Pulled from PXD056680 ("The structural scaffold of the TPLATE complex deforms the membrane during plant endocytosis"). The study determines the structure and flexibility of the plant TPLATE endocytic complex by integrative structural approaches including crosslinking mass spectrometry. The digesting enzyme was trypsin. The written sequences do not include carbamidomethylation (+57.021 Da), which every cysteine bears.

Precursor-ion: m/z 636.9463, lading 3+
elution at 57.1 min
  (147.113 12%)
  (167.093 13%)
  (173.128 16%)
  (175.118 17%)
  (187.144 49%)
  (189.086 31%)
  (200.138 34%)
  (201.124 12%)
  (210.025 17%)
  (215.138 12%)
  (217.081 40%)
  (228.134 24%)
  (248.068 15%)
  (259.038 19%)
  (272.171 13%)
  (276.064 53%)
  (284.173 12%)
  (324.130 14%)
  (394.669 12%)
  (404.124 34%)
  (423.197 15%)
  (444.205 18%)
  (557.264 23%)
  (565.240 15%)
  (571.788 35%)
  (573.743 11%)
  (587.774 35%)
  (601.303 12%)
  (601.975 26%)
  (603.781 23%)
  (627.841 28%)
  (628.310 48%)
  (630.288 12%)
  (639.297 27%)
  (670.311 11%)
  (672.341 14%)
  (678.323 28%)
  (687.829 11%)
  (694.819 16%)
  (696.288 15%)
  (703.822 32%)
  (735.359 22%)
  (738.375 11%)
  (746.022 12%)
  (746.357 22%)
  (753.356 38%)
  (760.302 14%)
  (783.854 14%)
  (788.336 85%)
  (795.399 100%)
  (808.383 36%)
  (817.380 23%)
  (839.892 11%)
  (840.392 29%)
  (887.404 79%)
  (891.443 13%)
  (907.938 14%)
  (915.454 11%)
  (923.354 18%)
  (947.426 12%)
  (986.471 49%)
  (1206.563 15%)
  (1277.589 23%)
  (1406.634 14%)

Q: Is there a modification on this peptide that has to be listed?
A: No, there is none to report.

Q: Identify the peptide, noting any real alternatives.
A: {"DCQVEAGYVVCAGSEHK": "99%"}

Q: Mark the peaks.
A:
147.113	y1+
189.086	int SE-CO
200.138	int QV-CO
217.081	int SE
228.134	int QV
248.068	a2+
276.064	b2+
284.173	y2+
394.669	y7++
404.124	b3+
444.205	y8++
557.264	y5+
603.781	y11++
628.310	y6+
630.288	y12-H2O++
639.297	y12++
694.819	y13-H2O++
703.822	y13++
753.356	y14++
788.336	y7+
808.383	y15-H2O++
817.380	y15++
887.404	y8+
923.354	b8+
986.471	y9+
1206.563	y11+
1277.589	y12+
1406.634	y13+

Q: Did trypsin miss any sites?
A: Missed cleavages: none.